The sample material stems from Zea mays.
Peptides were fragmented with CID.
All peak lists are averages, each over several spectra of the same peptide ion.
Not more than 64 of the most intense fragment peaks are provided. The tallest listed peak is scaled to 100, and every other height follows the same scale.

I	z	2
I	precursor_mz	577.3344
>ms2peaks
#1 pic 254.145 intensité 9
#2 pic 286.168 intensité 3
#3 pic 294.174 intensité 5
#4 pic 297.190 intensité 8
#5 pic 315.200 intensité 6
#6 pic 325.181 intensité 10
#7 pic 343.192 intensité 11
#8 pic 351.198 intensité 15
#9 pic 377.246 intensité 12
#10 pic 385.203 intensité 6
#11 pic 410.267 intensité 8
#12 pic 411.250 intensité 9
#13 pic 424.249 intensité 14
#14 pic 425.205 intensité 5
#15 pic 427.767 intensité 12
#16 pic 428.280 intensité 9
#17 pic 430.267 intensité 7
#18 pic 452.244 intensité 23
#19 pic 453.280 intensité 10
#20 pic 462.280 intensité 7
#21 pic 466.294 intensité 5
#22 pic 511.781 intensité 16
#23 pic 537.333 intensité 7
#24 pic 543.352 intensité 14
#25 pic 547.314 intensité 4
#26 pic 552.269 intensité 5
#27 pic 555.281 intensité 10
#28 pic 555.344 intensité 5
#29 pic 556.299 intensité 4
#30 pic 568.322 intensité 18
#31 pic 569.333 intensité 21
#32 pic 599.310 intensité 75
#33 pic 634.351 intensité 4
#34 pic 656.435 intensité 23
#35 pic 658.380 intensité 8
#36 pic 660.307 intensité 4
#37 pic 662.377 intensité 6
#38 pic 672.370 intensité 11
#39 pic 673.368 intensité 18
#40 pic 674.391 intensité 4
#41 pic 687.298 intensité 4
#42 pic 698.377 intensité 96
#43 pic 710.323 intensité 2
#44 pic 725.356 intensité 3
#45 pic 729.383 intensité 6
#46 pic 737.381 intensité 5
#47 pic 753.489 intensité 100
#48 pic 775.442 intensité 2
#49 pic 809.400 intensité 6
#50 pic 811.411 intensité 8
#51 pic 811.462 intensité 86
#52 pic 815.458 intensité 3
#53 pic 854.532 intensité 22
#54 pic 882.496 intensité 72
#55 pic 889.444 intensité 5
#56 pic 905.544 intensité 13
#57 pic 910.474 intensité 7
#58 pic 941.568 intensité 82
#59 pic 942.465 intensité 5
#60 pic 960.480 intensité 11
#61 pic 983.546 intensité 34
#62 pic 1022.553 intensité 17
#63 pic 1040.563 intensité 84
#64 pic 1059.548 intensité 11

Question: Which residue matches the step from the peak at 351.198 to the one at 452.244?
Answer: The spacing of 101.046 matches threonine (T), whose residue mass is 101.048.

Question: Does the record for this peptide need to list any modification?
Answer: No reportable modification.

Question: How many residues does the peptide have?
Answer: The peptide has 11 residues.

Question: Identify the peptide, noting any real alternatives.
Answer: IGTALVFTGFK 99%

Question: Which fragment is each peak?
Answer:
ion	m/z
y6	698.377
y7	811.462
y10	1040.563
y5	599.310
y8	882.496
y9	983.546
y4	452.244
precursor-H2O²⁺	568.322
y10-H2O	1022.553
y10-H2O²⁺	511.781
y3	351.198
b4	343.192
b4-H2O	325.181
b3-H2O	254.145
b6-H2O	537.333
a4	315.200
b6	555.344
y2	294.174
int(TAL)	286.168

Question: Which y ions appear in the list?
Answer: y2, y3, y4, y5, y6, y7, y8, y9 and y10.